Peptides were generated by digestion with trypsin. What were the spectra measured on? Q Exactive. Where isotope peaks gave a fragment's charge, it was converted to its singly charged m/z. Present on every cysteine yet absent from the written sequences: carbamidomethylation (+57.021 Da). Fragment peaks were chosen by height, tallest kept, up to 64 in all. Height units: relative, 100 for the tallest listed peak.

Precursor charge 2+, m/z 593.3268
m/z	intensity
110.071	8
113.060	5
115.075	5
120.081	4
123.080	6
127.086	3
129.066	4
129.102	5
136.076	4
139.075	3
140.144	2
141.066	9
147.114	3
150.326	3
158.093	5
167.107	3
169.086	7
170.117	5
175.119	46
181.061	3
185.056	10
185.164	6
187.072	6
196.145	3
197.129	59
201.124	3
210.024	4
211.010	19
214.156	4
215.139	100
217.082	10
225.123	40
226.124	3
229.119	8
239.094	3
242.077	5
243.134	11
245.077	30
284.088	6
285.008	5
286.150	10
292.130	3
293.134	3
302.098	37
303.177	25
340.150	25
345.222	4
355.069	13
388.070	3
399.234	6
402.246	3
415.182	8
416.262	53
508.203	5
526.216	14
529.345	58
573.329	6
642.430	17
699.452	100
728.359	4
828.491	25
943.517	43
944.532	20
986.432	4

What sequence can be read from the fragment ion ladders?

The precursor ion (m/z 593.3268, charge 2+) has a neutral mass of 1184.639 Da.

The y series goes from the C-terminus, and its starting value is water plus a proton (19.018):
y1 175.119: +156.101 = R
y2 303.177: +128.058 = Q
y3 416.262: +113.085 = L/I
y4 529.345: +113.083 = L/I
y5 642.430: +113.085 = L/I
y6 699.452: +57.022 = G
y7 828.491: +129.039 = E
y8 943.517: +115.026 = D
Beyond the last y ion, up to the whole peptide (MH+): 242.13 = possibly E + L/I, or K + N (order not shown)

That gives {242.13}DEGLLLQR; these steps do not settle the rest. Any L could be I.

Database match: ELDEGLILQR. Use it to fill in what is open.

EL weighs 242.127, for the gap of 242.13.
Peptide mass: 1184.640 Da (calculated).

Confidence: almost certain, 99%
Annotation: y1-NH3 at 158.093 | y1 at 175.119 | internal EG at 187.072 | internal LD-CO at 201.124 | a2 at 215.139 | internal DE-CO at 217.082 | b2-H2O at 225.123 | b2-H2O 13C at 226.124 | internal LD at 229.119 | b2 at 243.134 | internal DE at 245.077 | internal DEG-H2O at 284.088 | y2-NH3 at 286.150 | internal DEG at 302.098 | y2 at 303.177 | b3-H2O at 340.150 | y3-NH3 at 399.234 | internal LDEG at 415.182 | y3 at 416.262 | b5-H2O at 526.216 | y4 at 529.345 | y5 at 642.430 | y6 at 699.452 | y7 at 828.491 | y8 at 943.517